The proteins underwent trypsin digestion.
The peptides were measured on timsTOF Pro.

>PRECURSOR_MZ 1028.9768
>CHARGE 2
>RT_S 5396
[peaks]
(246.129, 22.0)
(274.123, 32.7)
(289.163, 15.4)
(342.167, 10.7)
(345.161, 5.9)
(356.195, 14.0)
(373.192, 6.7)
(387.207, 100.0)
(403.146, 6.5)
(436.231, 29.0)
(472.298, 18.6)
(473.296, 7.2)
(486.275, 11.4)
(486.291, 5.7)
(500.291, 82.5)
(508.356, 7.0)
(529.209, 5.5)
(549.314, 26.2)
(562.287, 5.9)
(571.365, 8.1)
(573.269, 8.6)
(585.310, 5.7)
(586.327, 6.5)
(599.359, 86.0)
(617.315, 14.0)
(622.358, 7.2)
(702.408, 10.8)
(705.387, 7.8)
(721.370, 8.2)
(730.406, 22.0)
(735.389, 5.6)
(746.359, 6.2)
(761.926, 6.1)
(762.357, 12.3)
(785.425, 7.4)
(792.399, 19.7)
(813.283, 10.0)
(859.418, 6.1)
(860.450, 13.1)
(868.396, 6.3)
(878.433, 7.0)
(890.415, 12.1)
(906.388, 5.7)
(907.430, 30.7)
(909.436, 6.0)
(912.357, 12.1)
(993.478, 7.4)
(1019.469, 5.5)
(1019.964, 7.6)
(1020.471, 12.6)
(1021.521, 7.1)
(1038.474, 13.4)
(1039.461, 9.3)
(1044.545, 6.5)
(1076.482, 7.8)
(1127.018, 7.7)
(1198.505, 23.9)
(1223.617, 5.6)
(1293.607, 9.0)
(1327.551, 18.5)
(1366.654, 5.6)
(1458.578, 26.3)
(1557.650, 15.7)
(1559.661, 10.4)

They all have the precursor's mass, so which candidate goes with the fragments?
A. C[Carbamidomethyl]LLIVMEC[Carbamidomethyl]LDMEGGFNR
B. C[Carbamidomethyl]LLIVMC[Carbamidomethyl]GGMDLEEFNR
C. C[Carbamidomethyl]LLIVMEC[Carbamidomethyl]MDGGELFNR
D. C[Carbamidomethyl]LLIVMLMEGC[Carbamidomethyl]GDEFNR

The peptide is C[Carbamidomethyl]LLIVMEC[Carbamidomethyl]MDGGELFNR (C). Matched b and y ions by option: 13 for A, 11 for B, 17 for C and 10 for D.

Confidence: 0.99
Interpreted peaks: {"b3": 387.207, "b5": 599.359, "b4": 500.291, "b2": 274.123, "y8": 907.430, "y3": 436.231, "y12": 1458.578, "y4": 549.314, "y10": 1198.505, "a2": 246.129, "b6": 730.406, "y7": 792.399, "a4": 472.298, "y11": 1327.551, "y13": 1557.650, "y2": 289.163, "y9": 1038.474, "p-NH3++": 1020.471, "y8-NH3": 890.415, "a6": 702.408, "a5": 571.365, "p-H2O++": 1019.964, "y6": 735.389, "b8": 1019.469}